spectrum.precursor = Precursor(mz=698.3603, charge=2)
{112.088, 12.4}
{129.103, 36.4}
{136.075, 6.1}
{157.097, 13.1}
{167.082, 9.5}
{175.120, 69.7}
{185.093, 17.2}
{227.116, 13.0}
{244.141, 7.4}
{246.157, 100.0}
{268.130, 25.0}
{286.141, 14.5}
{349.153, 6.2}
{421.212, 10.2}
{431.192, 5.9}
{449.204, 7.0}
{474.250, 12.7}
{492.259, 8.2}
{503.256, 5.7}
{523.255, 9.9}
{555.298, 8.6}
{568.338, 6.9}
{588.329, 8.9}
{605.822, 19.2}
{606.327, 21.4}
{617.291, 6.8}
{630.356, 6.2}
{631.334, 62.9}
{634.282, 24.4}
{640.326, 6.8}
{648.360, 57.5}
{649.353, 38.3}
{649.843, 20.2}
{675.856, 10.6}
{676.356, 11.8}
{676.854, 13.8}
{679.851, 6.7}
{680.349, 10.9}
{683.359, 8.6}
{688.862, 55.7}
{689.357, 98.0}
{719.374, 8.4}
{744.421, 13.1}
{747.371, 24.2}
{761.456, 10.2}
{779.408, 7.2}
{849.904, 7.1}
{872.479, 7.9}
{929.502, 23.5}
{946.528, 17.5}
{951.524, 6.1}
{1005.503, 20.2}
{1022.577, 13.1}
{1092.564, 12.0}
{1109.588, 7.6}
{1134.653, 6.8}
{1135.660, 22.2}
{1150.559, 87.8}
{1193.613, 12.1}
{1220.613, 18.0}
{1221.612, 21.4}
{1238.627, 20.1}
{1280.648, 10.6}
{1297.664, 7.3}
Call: SRFPEASFIDAR
Match confidence: good, 90%
Modifications: none | Elemental formula: C62H94N18O19 | Theoretical neutral mass: 1394.6943 Da | Mass error: +8.4 ppm | Intensity explained: 33% | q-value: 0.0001 | Protein: Amidohydrolase family (DEACI_0295, A0A8S0VYG4) | Measured neutral mass: 1394.706 Da | Order not fixed by the main ion series: S1-R2, P4-E5, A6-D10
Labelled peaks:
{112.088, 12.4} [immonium R-NH3]
{129.103, 36.4} [unknown]
{136.075, 6.1} [unknown]
{157.097, 13.1} [unknown]
{167.082, 9.5} [unknown]
{175.120, 69.7} [y1]
{185.093, 17.2} [unknown]
{227.116, 13.0} [b2-NH3]
{244.141, 7.4} [b2]
{246.157, 100.0} [y2]
{268.130, 25.0} [unknown]
{286.141, 14.5} [unknown]
{349.153, 6.2} [unknown]
{421.212, 10.2} [unknown]
{431.192, 5.9} [unknown]
{449.204, 7.0} [unknown]
{474.250, 12.7} [unknown]
{492.259, 8.2} [unknown]
{503.256, 5.7} [y9++]
{523.255, 9.9} [unknown]
{555.298, 8.6} [unknown]
{568.338, 6.9} [unknown]
{588.329, 8.9} [unknown]
{605.822, 19.2} [unknown]
{606.327, 21.4} [unknown]
{617.291, 6.8} [unknown]
{630.356, 6.2} [unknown]
{631.334, 62.9} [unknown]
{634.282, 24.4} [unknown]
{640.326, 6.8} [unknown]
{648.360, 57.5} [unknown]
{649.353, 38.3} [unknown]
{649.843, 20.2} [unknown]
{675.856, 10.6} [unknown]
{676.356, 11.8} [unknown]
{676.854, 13.8} [unknown]
{679.851, 6.7} [unknown]
{680.349, 10.9} [unknown]
{683.359, 8.6} [unknown]
{688.862, 55.7} [unknown]
{689.357, 98.0} [prec-H2O++]
{719.374, 8.4} [unknown]
{744.421, 13.1} [unknown]
{747.371, 24.2} [unknown]
{761.456, 10.2} [unknown]
{779.408, 7.2} [y7]
{849.904, 7.1} [unknown]
{872.479, 7.9} [unknown]
{929.502, 23.5} [unknown]
{946.528, 17.5} [unknown]
{951.524, 6.1} [unknown]
{1005.503, 20.2} [y9]
{1022.577, 13.1} [unknown]
{1092.564, 12.0} [unknown]
{1109.588, 7.6} [unknown]
{1134.653, 6.8} [unknown]
{1135.660, 22.2} [unknown]
{1150.559, 87.8} [b10]
{1193.613, 12.1} [unknown]
{1220.613, 18.0} [unknown]
{1221.612, 21.4} [unknown]
{1238.627, 20.1} [unknown]
{1280.648, 10.6} [unknown]
{1297.664, 7.3} [unknown]

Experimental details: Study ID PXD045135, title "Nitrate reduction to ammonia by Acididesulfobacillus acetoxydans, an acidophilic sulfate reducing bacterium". organism=Acididesulfobacillus acetoxydans. Sample details: strain: DSM 29876; material: cells; medium: anoxic basal medium with glycerol and yeast extract; time: mid-exponential phase; treatment: sulfate as electron acceptor (20 mM sulfate). The enzyme used for digestion was trypsin. Peptides were fragmented with HCD and the spectra were recorded on Orbitrap Exploris 480.